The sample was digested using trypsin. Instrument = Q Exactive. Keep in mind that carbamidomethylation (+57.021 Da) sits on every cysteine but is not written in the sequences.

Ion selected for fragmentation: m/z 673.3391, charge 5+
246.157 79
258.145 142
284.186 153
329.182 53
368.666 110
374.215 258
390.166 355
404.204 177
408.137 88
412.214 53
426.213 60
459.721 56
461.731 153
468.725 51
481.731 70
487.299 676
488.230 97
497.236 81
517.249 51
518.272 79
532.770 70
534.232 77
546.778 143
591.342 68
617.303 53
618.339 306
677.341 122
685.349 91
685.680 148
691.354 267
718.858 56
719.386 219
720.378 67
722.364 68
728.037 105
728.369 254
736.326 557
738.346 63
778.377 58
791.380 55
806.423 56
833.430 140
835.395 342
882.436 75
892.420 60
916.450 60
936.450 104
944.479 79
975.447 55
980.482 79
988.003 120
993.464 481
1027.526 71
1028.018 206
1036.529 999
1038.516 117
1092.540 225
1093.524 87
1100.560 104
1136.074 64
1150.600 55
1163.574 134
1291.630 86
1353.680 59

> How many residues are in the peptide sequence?
Number of residues: 30.

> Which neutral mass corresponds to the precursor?
3361.659 Da, from (m/z − 1.00728) × 5.

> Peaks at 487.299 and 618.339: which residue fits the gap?
The difference is 131.040, which corresponds to methionine (M), residue mass 131.040.

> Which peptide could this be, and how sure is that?
TTFRDDVTGVAQPSFERPHALGFNTMLQAR (confident, 99%)

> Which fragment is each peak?
246.157 is y2, 374.215 is y3, 487.299 is y4, 618.339 is y5, 719.386 is y6, 833.430 is y7, 1150.600 is y10, 806.423 is y14 2+, 944.479 is y16 2+, 988.003 is y17 2+, 1036.529 is y18 2+, 691.354 is y18 3+, 1100.560 is y19 2+, 1136.074 is y20 2+, 736.326 is b6, 368.666 is b6 2+, 835.395 is b7, 936.450 is b8, 468.725 is b8 2+, 993.464 is b9, 497.236 is b9 2+, 1092.540 is b10, 1163.574 is b11, 1291.630 is b12, 1027.526 is y18-H2O 2+, 1028.018 is y18-NH3 2+, 459.721 is b8-H2O 2+, 975.447 is b9-H2O, 488.230 is b9-H2O 2+, 258.145 is internal VTG, 329.182 is internal TGVA, 534.232 is internal FRDD, 617.303 is internal PSFER

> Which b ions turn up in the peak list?
b6, b7, b8, b9, b10, b11 and b12.

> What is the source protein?
DUF1302 domain-containing protein (MXAN_2659, Q1D8Z5), residues 481 to 510.

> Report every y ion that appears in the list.
y2, y3, y4, y5, y6, y7, y10, y14, y16, y17, y18, y19 and y20.

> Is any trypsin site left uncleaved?
1 missed: after R4.